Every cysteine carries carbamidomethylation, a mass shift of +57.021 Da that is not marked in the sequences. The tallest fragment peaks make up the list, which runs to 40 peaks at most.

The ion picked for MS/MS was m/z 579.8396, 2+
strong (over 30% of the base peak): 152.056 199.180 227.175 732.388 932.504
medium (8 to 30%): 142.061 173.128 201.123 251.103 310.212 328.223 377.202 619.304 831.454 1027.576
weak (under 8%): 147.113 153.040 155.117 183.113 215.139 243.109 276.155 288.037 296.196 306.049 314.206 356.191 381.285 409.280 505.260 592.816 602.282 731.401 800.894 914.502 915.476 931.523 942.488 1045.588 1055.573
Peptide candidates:
1. LLTVINQTQ(deam)K - 99%
Elemental formula: C51H91N13O17; Calculated monoisotopic mass: 1157.6656 Da; Intensity explained: 72%; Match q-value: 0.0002
Annotation:
- 147.113: y(1)
- 173.128: int TV-CO
- 183.113: int TV-H2O
- 199.180: a(2)
- 201.123: int TV
- 215.139: int LT
- 227.175: b(2)
- 243.109: int NQ
- 276.155: y(2)
- 296.196: int LTV-H2O
- 310.212: b(3)-H2O
- 314.206: int LTV
- 328.223: b(3)
- 356.191: int INQ
- 377.202: y(3)
- 409.280: b(4)-H2O
- 505.260: y(4)
- 602.282: y(5)-NH3
- 619.304: y(5)
- 732.388: y(6)
- 831.454: y(7)
- 914.502: y(8)-H2O
- 915.476: y(8)-NH3
- 932.504: y(8)
- 1027.576: y(9)-H2O
- 1045.588: y(9)

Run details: Organism(s): Caenorhabditis elegans. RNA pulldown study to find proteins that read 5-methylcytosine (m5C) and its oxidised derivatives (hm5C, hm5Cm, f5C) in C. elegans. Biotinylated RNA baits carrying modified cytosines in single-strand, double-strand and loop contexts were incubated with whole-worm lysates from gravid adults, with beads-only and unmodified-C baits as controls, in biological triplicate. Protease: trypsin. Measurements were performed with Q Exactive as the instrument. Peaks come from MaxQuant's processed lists, in which most multiply charged fragments are given as 1+.